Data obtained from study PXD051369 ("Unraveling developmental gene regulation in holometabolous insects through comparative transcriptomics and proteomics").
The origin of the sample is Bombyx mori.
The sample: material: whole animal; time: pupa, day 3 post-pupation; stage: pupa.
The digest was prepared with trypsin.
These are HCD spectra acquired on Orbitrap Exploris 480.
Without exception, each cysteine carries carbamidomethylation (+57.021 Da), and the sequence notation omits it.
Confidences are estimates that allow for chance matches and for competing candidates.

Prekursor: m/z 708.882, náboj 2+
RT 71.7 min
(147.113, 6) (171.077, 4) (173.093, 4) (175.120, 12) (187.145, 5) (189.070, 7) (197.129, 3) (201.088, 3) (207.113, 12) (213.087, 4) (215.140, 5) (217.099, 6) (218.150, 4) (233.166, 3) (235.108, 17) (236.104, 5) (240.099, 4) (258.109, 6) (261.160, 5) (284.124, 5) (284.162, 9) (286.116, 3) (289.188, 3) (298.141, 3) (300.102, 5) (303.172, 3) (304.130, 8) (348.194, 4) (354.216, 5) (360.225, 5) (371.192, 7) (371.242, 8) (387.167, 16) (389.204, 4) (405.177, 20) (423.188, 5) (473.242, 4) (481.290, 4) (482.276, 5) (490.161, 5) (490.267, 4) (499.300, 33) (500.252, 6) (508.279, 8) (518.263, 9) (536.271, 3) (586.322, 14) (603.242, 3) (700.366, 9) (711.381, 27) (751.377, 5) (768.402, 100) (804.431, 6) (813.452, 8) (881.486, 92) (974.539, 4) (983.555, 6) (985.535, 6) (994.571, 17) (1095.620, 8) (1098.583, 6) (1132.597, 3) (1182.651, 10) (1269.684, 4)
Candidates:
#1 FSSTIIGPDQPVR - 99%
Modified residues: none
Elemental formula: C63H101N17O20
Calculated mass: 1415.7409 Da
Explained intensity: 70%
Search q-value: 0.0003
Observed mass: 1415.749 Da
Peaks accounted for: 768.402 [y7], 881.486 [y8], 499.300 [y4], 711.381 [y6], 405.177 [b4-H2O], 994.571 [y9], 235.108 [b2], 175.120 [y1], 207.113 [a2], 1182.651 [y11], 700.366 [p-NH3++], 518.263 [b5-H2O], 304.130 [b3-H2O], 508.279 [a5], 371.242 [y3], 1095.620 [y10], 217.099 [b2-H2O], 751.377 [y7-NH3], 354.216 [y3-NH3], 215.140 [TI internal], 482.276 [y4-NH3], 187.145 [TI-CO internal], 423.188 [b4], 213.087 [PD internal], 389.204 [SSTI internal], 481.290 [y4-H2O], 1269.684 [y12], 536.271 [b5], 197.129 [PV internal]